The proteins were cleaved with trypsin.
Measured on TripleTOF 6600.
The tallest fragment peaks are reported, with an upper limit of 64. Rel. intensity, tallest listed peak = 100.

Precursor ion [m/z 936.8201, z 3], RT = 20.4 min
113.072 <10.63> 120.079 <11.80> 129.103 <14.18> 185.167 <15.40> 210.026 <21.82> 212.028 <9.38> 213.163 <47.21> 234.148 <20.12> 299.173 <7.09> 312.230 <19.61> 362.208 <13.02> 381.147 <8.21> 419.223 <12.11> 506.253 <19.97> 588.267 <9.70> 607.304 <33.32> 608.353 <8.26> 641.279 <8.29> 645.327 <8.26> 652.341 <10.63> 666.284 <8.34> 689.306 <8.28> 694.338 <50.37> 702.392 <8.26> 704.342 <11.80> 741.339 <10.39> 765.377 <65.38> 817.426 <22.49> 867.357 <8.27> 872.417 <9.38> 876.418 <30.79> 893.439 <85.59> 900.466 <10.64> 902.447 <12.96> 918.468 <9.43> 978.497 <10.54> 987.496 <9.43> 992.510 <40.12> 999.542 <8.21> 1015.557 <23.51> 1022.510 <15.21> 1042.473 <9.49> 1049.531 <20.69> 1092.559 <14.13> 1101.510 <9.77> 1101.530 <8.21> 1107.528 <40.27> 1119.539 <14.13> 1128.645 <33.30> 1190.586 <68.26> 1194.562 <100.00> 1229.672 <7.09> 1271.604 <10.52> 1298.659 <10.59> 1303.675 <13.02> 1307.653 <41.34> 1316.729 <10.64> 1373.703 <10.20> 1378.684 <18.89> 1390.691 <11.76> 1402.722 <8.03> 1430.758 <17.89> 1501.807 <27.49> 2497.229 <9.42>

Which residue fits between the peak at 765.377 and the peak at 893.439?
The spacing comes out at 128.062. That corresponds to glutamine (Q), residue mass 128.059.

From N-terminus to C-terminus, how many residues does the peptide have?
Peptide length = 29 residues.

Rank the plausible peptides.
#1 IVVPPHSEGVLTSNALSDVQASTSGGASK	99%

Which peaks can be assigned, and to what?
1194.562: y13
893.439: y10
765.377: y9
694.338: y8
213.163: b2
1307.653: y14
1107.528: y12
992.510: y11
607.304: y7
1128.645: b11
876.418: y10-NH3
1501.807: b15
1015.557: b10
1049.531: b21-NH3(2+)
234.148: y2
506.253: y6
312.230: b3
1378.684: y15
1430.758: b14
185.167: a2
129.103: y1-H2O
1092.559: b22-H2O(2+)
362.208: y4
419.223: y5
900.466: b18-NH3(2+)
1316.729: b13
1298.659: y27(2+)
2497.229: y26
645.327: y14-H2O(2+)
299.173: int. NAL
1229.672: b12

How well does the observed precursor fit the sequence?
The error is +3.0 ppm relative to the theoretical m/z of 936.8173.